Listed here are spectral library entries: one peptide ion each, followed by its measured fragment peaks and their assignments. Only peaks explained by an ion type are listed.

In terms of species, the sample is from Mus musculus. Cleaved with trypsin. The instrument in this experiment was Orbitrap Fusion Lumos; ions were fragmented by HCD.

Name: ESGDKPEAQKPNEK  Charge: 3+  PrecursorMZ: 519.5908
129.101 100 y1-18
130.085 8 y1-17
147.112 11 y1
189.086 11 a2
199.070 10 b2-18
199.108 5 internal-PE-28
212.102 11 internal-PN
227.103 13 internal-PE
244.129 8 y4^2+
258.144 8 y2-18
276.155 8 y2
298.139 8 internal-PEA
341.146 13 internal-PNE
390.198 13 y3
469.239 7 y4-18
470.229 9 y4-17
487.251 70 y4
512.262 4 y9-17^2+
513.590 5 prec-18^3+
554.294 10 internal-PEAQK
584.819 5 y10^2+
596.269 4 b6-18
615.343 17 y5
670.845 4 y12^2+
697.321 5 b13-17^2+
725.316 11 b7-18
743.396 5 y6
924.408 4 b9-18
943.473 4 y8
944.482 4 y8 M+1
1023.517 5 y9-17
1040.534 17 y9
1041.538 21 y9 M+1
Certainty: 0.99

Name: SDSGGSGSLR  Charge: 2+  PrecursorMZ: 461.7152
175.071 37 a2
175.119 34 y1
203.065 43 b2
432.263 29 y4
576.308 61 y6
633.331 100 y7
720.363 89 y8
Certainty: 0.99

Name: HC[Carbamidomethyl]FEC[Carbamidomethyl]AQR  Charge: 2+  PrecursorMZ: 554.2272
120.082 2 immonium F
133.044 4 immonium C(cam)
158.095 4 y1-17
175.121 23 y1
259.115 4 y4-17^2+
270.106 6 a2
286.155 4 y2-17
298.101 23 b2
357.193 2 y3-17
374.221 3 y3
427.166 4 b3-18
445.173 3 b3
517.224 3 y4-17
534.254 15 y4
574.213 3 b4
663.300 16 y5
793.334 2 y6-17
810.368 65 y6
952.396 3 y7-18
953.378 7 y7-17
970.401 100 y7
Certainty: 0.99

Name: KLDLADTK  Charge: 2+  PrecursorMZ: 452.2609
129.102 100 y1-18
130.086 28 y1-17
147.113 44 y1
230.150 13 y2-18
248.161 68 y2
300.157 9 internal-DLA
363.188 13 y3
443.251 31 prec-18^2+
547.310 18 y5
639.334 10 b6-17
656.359 23 b6
757.413 10 b7
775.426 40 y7
Certainty: 0.99